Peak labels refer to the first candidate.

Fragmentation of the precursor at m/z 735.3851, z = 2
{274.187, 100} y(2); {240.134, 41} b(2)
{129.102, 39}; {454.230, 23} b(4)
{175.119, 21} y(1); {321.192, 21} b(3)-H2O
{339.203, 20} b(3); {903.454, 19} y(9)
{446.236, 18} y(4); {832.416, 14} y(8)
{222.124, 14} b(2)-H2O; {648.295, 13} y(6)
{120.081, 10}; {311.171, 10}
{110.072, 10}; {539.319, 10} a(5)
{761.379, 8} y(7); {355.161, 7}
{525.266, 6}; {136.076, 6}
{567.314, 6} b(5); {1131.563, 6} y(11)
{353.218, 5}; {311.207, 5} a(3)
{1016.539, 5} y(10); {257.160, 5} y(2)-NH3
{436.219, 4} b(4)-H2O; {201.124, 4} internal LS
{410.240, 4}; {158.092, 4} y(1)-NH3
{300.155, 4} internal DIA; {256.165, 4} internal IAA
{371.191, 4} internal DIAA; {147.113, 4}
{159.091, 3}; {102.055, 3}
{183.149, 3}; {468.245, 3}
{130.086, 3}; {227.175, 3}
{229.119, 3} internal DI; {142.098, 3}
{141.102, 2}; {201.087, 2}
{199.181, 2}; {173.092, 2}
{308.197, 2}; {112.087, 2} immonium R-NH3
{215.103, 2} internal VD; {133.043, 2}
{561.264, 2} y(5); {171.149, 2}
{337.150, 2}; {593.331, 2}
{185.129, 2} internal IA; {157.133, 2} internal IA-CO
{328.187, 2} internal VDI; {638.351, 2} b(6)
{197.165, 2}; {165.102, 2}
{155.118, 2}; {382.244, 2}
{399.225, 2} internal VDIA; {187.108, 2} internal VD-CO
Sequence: (pyro)-QKVDIAALSDGDVR
Estimated probability: 0.99
Modified residues: cyclisation to pyroglutamate on the N-terminus; Chemical formula: C62H104N18O23; Share of listed intensity explained: 73%; Bond coverage: 11 of 13; Source protein: DNA-directed RNA polymerase subunit beta (rpoB, A0A1Q1L9C9); Species: Vibrio anguillarum; Neutral mass: 1468.756 Da; Order not fixed by the main ion series: Q1-K2, G11-D12

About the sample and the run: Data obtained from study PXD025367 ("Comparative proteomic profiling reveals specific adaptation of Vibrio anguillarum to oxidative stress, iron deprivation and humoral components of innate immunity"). Sample source (organism): Vibrio anguillarum. Proteins were subjected to digestion with trypsin. MS2 spectra: HCD, acquired on Q Exactive.